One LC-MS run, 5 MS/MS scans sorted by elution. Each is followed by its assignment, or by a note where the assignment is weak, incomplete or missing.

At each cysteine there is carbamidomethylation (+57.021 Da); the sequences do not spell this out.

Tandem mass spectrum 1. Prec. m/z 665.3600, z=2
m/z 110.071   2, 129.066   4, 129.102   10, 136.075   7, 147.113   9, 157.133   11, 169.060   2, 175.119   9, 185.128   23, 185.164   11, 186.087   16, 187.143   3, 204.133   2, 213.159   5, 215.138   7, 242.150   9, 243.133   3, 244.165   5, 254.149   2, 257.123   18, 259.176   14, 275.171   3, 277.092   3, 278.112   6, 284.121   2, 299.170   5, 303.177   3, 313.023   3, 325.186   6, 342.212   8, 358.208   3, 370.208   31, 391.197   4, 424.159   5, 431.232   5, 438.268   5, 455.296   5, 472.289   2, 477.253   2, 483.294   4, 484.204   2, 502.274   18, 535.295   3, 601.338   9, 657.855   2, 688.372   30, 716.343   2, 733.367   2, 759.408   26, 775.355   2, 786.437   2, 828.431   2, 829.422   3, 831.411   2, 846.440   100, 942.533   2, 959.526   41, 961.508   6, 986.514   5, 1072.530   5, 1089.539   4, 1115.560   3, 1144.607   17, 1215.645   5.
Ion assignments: {"y1 +R": 175.12, "y2 +Q": 303.18, "y3 +Q": 431.23, "y4 +A": 502.27, "y5 +V": 601.34, "y6 +S": 688.37, "y7 +A": 759.41, "y8 +S": 846.44, "y9 +I": 959.53, "y11 +GQ": 1144.61, "y12 +A": 1215.65, "b2 +IA": 185.13, "b3 +G": 242.15, "b4 +Q": 370.21, "b5 +I": 483.29, "y8-H2O": 828.43, "y8-NH3": 829.42, "y10-H2O^2": 535.30, "a2": 157.13, "a4": 342.21, "a5": 455.30, "int. AG": 129.07, "int. GQ": 186.09, "int. QQ": 257.12, "int. GQI": 299.17}
Assignment: IAGQISASVAQQR selected as M+1
How sure: highly likely, 90%
Mods: none
Explained intensity: 71%
Source protein: E3 ubiquitin-protein ligase MYCBP2 (MYCBP2, O75592)
Organism: Homo sapiens

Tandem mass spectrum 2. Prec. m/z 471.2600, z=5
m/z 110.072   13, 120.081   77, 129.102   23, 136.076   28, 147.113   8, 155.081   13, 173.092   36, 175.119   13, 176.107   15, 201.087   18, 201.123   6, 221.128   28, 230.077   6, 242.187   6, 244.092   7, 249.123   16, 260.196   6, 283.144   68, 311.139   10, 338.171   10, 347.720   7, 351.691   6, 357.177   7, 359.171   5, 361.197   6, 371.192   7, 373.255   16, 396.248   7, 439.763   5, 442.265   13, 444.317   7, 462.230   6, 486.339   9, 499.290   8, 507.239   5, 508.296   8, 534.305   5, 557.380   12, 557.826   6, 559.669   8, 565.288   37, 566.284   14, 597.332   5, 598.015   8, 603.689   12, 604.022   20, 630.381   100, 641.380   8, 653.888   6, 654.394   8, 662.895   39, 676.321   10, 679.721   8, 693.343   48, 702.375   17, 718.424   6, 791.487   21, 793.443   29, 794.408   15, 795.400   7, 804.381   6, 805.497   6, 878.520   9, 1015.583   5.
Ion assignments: {"y1 +R": 175.12, "y3 +VV": 373.26, "y4 +I": 486.34, "y5 +A": 557.38, "y6^2 +H": 347.72, "y7 +P": 791.49, "y7^2": 396.25, "y8 +S": 878.52, "y8^2": 439.76, "y9 +H": 1015.58, "y9^2": 508.30, "y10^2 +V": 557.83, "y12^2 +PL": 662.90, "y12^3": 442.27, "b2 +AE": 201.09, "y9-H2O^2": 499.29, "y12-H2O^2": 653.89, "y13-NH3^2": 718.42, "a2": 173.09, "int. PLVHS": 534.31, "Imm-H": 110.07, "y12-H2O^2 isotope": 654.39}
Assignment: AENDLN(deam)ELKPLVHSPHAIVVR
How sure: about even, 45%
Alternative assignments: AEN(deam)DLNELKPLVHSPHAIVVR, about even, 45%; AENDLNELKPLVHSPHAIVVR selected as M+1, less likely, 5%
Source protein: WD repeat-containing protein 26 (WDR26, Q9H7D7)
Organism: Homo sapiens

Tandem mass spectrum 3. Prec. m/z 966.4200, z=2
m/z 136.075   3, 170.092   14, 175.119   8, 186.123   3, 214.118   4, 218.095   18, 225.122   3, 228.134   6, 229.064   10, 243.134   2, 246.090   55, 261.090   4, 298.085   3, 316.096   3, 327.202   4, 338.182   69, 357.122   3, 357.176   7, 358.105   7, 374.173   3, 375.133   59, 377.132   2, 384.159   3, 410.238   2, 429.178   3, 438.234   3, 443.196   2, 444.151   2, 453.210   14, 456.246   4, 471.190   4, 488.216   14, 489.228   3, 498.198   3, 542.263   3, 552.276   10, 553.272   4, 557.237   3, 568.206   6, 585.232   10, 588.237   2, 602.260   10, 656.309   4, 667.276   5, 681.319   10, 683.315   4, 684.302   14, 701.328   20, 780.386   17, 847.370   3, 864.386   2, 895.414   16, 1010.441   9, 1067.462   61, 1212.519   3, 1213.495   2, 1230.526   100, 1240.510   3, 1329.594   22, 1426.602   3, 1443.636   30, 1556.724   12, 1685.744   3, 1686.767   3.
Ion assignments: {"y1 +R": 175.12, "y2 +Y": 338.18, "y3 +D": 453.21, "y4 +V": 552.28, "y5 +E": 681.32, "y6 +V": 780.39, "y7 +D": 895.41, "y8 +D": 1010.44, "y9 +G": 1067.46, "y10 +Y": 1230.53, "y11 +V": 1329.59, "y12 +N": 1443.64, "y13 +L": 1556.72, "b2 +NM": 246.09, "b3 +E": 375.13, "b4 +L": 488.22, "b5 +N": 602.26, "b6 +V": 701.33, "b7 +Y": 864.39, "y10-H2O": 1212.52, "y10-NH3": 1213.50, "y12-NH3": 1426.60, "b2-NH3": 229.06, "b3-H2O": 357.12, "b3-NH3": 358.11, "b4-NH3": 471.19, "b5-NH3": 585.23, "b6-H2O": 683.32, "b6-NH3": 684.30, "b7-NH3": 847.37, "a2": 218.10, "int. NV-CO": 186.12, "int. NV": 214.12, "int. EL-H2O": 225.12, "int. LN": 228.13, "int. EL": 243.13, "int. ME": 261.09, "int. LNV": 327.20, "int. ELN": 357.18, "int. MEL": 374.17, "int. ELNV": 456.25, "Imm-Y": 136.08}
Assignment: NMELNVYGDDVEVDYR selected as M+1
How sure: highly likely, 90%
Mods: none
Explained intensity: 89%
Source protein: GPI-anchor transamidase (PIGK, Q92643)
Organism: Homo sapiens

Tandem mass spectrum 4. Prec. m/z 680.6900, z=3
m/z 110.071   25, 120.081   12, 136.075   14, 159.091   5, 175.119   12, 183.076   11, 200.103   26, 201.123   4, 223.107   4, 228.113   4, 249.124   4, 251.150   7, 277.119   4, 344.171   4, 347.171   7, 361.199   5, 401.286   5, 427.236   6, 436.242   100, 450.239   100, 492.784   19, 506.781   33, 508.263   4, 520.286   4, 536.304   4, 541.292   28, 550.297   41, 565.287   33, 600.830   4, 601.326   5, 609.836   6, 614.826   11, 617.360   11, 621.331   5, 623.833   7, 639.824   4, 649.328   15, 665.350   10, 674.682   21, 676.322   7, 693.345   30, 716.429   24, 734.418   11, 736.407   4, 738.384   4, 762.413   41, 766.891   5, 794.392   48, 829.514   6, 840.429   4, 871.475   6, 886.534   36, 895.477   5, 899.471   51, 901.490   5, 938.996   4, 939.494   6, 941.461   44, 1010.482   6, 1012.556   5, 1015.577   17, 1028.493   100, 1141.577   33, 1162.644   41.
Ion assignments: {"y1 +R": 175.12, "y2 +W": 361.20, "y3 +F": 508.26, "y4 +G": 565.29, "y5 +Q": 693.35, "y6 +T": 794.39, "y7 +F": 941.46, "y8 +S": 1028.49, "y9 +L": 1141.58, "y10^2 +H": 639.82, "y14^2": 895.48, "y15^2 +S": 939.00, "b4": 520.29, "b5 +E": 649.33, "b6 +L": 762.41, "b7 +H": 899.47, "b7^2": 450.24, "b8 +L": 1012.56, "b8^2": 506.78, "b9^2 +S": 550.30, "b10^2 +F": 623.83, "b12^2 +TQ": 738.38, "b13^2 +G": 766.89, "b14^2 +F": 840.43, "y2-NH3": 344.17, "y5-NH3": 676.32, "y8-H2O": 1010.48, "b9-H2O^2": 541.29, "b10-H2O^2": 614.83, "b11-H2O^2": 665.35, "a2": 223.11, "a5": 621.33, "a6": 734.42, "a7": 871.48, "parent-H2O^3": 674.68, "int. SL": 201.12, "int. FT": 249.12, "int. LH": 251.15, "Imm-H": 110.07, "Imm-F": 120.08, "Imm-Y": 136.08, "Imm-W": 159.09, "y15^2 isotope": 939.49}
Assignment: YSLRELHLSFTQGFWR
How sure: highly likely, 90%
Mods: none
Explained intensity: 70%
Source protein: GPI-anchor transamidase component PIGT (PIGT, Q969N2)
Organism: Homo sapiens

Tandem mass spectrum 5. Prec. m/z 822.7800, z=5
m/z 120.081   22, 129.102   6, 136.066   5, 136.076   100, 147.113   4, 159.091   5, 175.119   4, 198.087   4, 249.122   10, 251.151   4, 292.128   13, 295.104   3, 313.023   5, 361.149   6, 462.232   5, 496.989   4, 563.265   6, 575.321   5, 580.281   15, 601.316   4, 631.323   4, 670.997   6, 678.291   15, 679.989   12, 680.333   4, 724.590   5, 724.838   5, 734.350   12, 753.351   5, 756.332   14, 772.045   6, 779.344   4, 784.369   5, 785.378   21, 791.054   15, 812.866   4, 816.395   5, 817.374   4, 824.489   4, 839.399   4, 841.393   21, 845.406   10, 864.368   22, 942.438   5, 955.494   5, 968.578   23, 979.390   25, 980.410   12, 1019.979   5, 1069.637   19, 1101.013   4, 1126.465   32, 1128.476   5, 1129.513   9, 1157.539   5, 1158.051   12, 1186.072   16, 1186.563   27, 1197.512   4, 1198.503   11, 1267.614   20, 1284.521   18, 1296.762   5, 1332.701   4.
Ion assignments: {"y1 +K": 147.11, "y5": 563.27, "y6 +D": 678.29, "y7 +W": 864.37, "y8 +D": 979.39, "y9 +F": 1126.47, "y10 +A": 1197.51, "y11 +S": 1284.52, "b2 +HI": 251.15, "b12^2": 756.33, "b17^3": 679.99, "b18^2 +Y": 1101.01, "b18^3": 734.35, "b19^3 +L": 772.05, "b20^2 +G": 1186.07, "b20^3": 791.05, "b21^2 +Y": 1267.61, "b21^3": 845.41, "b23^3 +YQ": 942.44, "y1-H2O": 129.10, "y13-H2O^2": 779.34, "int. QY": 292.13, "Imm-F": 120.08, "Imm-Y": 136.08, "Imm-W": 159.09, "b20^2 isotope": 1186.56}
Assignment: HIQQYHMEDSEIKGEVLYLGYYQSAFDWDDETAK selected as M+1
How sure: highly likely, 90%
Mods: none
Explained intensity: 60%
Source protein: Protein OS-9 (OS9, Q13438)
Organism: Homo sapiens

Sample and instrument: The sample originates from Homo sapiens. Digestion enzyme: trypsin. Ions fragmented via HCD.